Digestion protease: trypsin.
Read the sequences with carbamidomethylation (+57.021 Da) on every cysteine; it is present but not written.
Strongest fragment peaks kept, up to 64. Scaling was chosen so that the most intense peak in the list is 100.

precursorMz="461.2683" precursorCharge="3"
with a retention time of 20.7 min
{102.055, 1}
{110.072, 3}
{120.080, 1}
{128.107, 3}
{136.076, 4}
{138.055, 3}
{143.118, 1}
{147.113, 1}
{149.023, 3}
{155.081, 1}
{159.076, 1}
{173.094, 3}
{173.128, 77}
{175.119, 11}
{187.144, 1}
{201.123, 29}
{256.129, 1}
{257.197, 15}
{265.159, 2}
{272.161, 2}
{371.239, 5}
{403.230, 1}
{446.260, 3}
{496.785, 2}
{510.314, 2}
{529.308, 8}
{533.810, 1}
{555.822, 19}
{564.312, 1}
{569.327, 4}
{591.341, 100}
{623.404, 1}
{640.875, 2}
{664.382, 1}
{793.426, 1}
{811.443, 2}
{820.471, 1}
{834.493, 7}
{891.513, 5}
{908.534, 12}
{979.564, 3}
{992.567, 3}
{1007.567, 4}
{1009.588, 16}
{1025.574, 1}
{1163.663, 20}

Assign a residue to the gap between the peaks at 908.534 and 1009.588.
A difference of 101.054 is observed; it matches threonine (T), residue mass 101.048.

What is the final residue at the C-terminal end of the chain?
That is arginine (R).

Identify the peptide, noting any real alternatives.
TVATTGPNLRPVR - very high, 99%

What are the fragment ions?
internal-GP 155.081
internal-TG 159.076
internal-AT 173.094
a2 173.128
y1 175.119
b2 201.123
internal-TGP 256.129
b3 272.161
y3 371.239
y8-17^2+ 446.260
y9-17^2+ 496.785
y4-17 510.314
y10^2+ 555.822
y11^2+ 591.341
y5-17 623.404
y12^2+ 640.875
y7-17 834.493
y8-17 891.513
y8 908.534
y9-17 992.567
y9 1009.588
y11-18 1163.663

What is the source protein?
PH domain-containing protein (SMACR_05397, A0A8S8ZP47), residues 520 to 532.

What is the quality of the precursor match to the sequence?
The calculated value is m/z 461.2685, and the resulting error is -0.5 ppm.